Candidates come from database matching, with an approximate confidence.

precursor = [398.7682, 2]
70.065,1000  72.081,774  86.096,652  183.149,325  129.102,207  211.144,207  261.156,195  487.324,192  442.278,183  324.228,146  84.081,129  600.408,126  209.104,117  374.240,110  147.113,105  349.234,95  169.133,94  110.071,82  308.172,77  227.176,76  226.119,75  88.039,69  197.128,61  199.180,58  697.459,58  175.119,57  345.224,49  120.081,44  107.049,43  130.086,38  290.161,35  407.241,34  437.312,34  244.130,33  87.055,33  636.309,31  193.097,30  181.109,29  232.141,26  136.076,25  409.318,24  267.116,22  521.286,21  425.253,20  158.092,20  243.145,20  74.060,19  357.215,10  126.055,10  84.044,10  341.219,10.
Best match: VPLLINK
Confidence: confident, 99%
Molecular formula: C38H69N9O9
Monoisotopic mass: 795.5218 Da
Mass error: +0.0 ppm
Matched intensity: 81%
Backbone bonds with an ion: 6 of 6
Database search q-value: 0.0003
Residues whose order the peaks leave open: none
Peak assignments: y1 = 147.113 | y2 = 261.156 | y3 = 374.240 | y4 = 487.324 | y5 = 600.408 | y6 = 697.459 | y6++ = 349.234 | b2 = 197.128 | y1-H2O = 129.102 | y1-NH3 = 130.086 | y2-H2O = 243.145 | y2-NH3 = 244.130 | y3-NH3 = 357.215 | a2 = 169.133 | int(PL-CO) = 183.149 | int(LL-CO) = 199.180 | int(PL) = 211.144 | int(LL) = 227.176 | int(PLL) = 324.228 | int(LIN) = 341.219 | int(PLLI) = 437.312 | immonium P = 70.065 | immonium V = 72.081 | immonium K-NH3 = 84.081 | immonium L/I = 86.096 | immonium N = 87.055
Probably co-isolated: HAVVNDLPLGR/3 at m/z 397.56, with y1 = 175.119 | b2 = 209.104 | y2 = 232.141 | b3 = 308.172 | y3 = 345.224 | b4 = 407.241 | y4 = 442.278 | b5 = 521.286 | b6 = 636.309

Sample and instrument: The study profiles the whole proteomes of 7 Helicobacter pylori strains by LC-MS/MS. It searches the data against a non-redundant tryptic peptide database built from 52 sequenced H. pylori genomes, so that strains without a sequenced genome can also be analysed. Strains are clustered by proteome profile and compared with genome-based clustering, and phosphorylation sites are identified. Conditions of this sample: organism: Helicobacter pylori. Digested with trypsin.